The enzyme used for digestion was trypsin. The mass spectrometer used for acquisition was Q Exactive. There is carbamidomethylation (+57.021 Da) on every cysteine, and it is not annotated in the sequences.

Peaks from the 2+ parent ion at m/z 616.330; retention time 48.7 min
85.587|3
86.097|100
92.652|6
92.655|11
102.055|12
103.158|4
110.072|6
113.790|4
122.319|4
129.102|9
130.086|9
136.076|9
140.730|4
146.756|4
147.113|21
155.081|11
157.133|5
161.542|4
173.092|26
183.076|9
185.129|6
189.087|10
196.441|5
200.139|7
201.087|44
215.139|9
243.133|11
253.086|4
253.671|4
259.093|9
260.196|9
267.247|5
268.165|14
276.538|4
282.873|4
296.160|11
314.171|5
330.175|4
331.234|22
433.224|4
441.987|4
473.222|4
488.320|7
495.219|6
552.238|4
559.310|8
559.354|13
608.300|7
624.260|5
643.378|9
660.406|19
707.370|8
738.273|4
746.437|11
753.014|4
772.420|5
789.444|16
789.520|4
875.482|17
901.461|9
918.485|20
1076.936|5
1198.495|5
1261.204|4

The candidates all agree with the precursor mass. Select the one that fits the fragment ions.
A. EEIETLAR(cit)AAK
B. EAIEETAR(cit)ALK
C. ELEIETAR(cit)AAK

EAIEETAR(cit)ALK, labeled B.

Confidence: strong, 90%
Interpreted peaks: 86.10 = imm. L/I, 102.06 = a1, 129.10 = y1-H2O, 130.09 = y1-NH3, 147.11 = y1, 157.13 = internal-AI-CO, 173.09 = a2, 183.08 = b2-H2O, 185.13 = internal-AI, 201.09 = b2, 215.14 = internal-IE-CO, 243.13 = internal-IE, 259.09 = internal-EE, 260.20 = y2, 296.16 = b3-H2O, 314.17 = b3, 330.18 = internal-TAR(cit), 331.23 = y3, 473.22 = internal-IEET, 488.32 = y4, 559.35 = y5, 643.38 = y6-NH3, 660.41 = y6, 772.42 = y7-NH3, 789.44 = y7, 901.46 = y8-NH3, 918.49 = y8